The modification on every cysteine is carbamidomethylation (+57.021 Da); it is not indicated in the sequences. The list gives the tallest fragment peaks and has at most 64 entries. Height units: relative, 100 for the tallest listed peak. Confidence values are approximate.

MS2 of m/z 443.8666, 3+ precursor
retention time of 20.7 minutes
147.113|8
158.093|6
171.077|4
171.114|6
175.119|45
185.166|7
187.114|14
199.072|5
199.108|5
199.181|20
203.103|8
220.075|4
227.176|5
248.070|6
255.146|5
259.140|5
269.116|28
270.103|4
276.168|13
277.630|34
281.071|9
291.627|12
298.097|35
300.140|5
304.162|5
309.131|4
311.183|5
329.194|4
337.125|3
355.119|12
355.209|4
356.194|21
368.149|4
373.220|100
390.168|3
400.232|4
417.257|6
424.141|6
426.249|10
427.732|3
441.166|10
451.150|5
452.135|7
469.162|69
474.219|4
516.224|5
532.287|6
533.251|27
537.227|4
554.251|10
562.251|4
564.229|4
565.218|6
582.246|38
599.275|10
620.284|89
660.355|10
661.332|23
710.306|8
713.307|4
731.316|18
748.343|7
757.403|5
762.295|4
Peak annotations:
175.119  y1
276.168  y2
373.220  y3
187.114  y3++
533.251  y4
620.284  y5
748.343  y6
298.097  b2
355.119  b3
469.162  b4
582.246  b5
291.627  b5++
710.306  b6
158.093  y1-NH3
259.140  y2-NH3
355.209  y3-H2O
356.194  y3-NH3
516.224  y4-NH3
731.316  y6-NH3
451.150  b4-H2O
452.135  b4-NH3
565.218  b5-NH3
390.168  b7-H2O++
270.103  a2
441.166  a4
554.251  a5
171.114  int(PT-CO)
199.108  int(PT)
220.075  int(SC-CO)
248.070  int(SC)
309.131  int(HGN)
Interpretation: CHGNLQSCPTR (very strong, 99%)
Mods: only the fixed ones | Mass error: +4.9 ppm | Share of listed intensity explained: 69% | Bond coverage: 9 of 10

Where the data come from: Sample from Bombyx mori. Sample conditions: material: whole animal; time: pupa, day 3 post-pupation; stage: pupa. The peptides come from proteins digested with trypsin. Instrument = Orbitrap Exploris 480; fragmentation = HCD.